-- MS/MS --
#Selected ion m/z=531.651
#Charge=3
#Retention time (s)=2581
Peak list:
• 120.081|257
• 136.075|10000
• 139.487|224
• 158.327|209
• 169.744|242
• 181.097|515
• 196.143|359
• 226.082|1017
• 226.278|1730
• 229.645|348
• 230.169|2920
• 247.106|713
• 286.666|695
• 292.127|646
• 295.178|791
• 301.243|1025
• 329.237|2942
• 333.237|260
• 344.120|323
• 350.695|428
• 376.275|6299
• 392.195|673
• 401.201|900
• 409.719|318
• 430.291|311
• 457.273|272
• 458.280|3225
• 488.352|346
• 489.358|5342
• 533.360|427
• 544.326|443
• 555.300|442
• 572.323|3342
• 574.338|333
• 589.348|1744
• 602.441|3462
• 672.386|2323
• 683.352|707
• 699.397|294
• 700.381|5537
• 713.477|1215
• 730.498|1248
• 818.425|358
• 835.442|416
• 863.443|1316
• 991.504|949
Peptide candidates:
* (tmt)-VENQYQLLK(tmt)	0.99
PTMs: a TMT 6/10/11-plex tag on the N-terminus and a TMT 6/10/11-plex tag on K9; Monoisotopic mass: 1591.9339 Da; Matched intensity: 79%; Cleavages seen: 8 of 8; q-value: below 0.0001; Observed mass: 1591.931 Da; Order taken from the database: none
Annotation: Imm-Y at 136.075, whole tag at 230.169, int. QY at 292.127, a1 at 301.243, b1 at 329.237, y1 at 376.275, b2 at 458.280, y2 at 489.358, a3 at 544.326, b3-NH3 at 555.300, b3 at 572.323, y3 at 602.441, a4 at 672.386, b4-NH3 at 683.352, b4 at 700.381, y4-NH3 at 713.477, y4 at 730.498, b5 at 863.443, b6 at 991.504

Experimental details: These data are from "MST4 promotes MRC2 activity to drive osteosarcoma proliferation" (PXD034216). organism=Homo sapiens. Sample conditions: strain: SaOS-2; material: osteosarcoma cells; tmt mix: MST4 overexpression and empty vector control, three replicates each. Protein digestion was performed with trypsin. Instrument: Orbitrap Fusion (fragmentation by HCD).